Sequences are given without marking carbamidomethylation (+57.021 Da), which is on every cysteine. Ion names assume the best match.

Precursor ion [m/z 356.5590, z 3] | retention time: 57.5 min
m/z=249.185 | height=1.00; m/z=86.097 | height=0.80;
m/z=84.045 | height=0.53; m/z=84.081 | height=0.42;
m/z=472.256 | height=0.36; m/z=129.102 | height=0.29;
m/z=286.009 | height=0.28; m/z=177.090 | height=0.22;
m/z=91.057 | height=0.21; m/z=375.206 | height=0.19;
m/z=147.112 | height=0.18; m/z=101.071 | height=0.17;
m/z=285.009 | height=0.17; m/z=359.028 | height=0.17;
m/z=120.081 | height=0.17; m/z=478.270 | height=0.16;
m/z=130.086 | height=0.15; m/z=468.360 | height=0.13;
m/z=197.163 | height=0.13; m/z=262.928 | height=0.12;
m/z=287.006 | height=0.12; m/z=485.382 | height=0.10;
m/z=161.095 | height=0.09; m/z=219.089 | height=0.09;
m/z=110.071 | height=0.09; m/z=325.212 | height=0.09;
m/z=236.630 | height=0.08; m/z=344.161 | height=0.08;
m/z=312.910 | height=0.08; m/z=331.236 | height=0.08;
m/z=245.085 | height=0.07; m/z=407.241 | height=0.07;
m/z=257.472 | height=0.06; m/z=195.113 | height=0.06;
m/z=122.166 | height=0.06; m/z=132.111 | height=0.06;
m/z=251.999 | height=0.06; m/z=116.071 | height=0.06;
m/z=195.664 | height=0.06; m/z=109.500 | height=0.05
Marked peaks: Q-NH3 immonium = 84.045 | K-NH3 immonium = 84.081 | L/I immonium = 86.097 | Q immonium = 101.071 | y1-H2O = 129.102 | y1-NH3 = 130.086 | y1 = 147.112 | y4++ = 236.630 | y3 = 375.206 | b4 = 468.360 | y4 = 472.256
Likeliest peptide: KLLLQPPMK
Probability: 0.95
Modified residues: none; Calculated mass: 1066.6573 Da; Intensity explained: 45%; Bonds covered: 4 of 8; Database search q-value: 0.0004; Measured neutral mass: 1066.655 Da; Order not shown by the fragments: K1-L4, P7-M8

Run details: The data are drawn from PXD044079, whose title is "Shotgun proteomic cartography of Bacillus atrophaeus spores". Taxon: Bacillus atrophaeus ATCC 9372. Sample conditions: strain: ATCC 9372; material: spores; extract: SDS-PAGE single band, trypsin digest. Digestion of the proteins employed trypsin. Acquisition instrument: Q Exactive HF.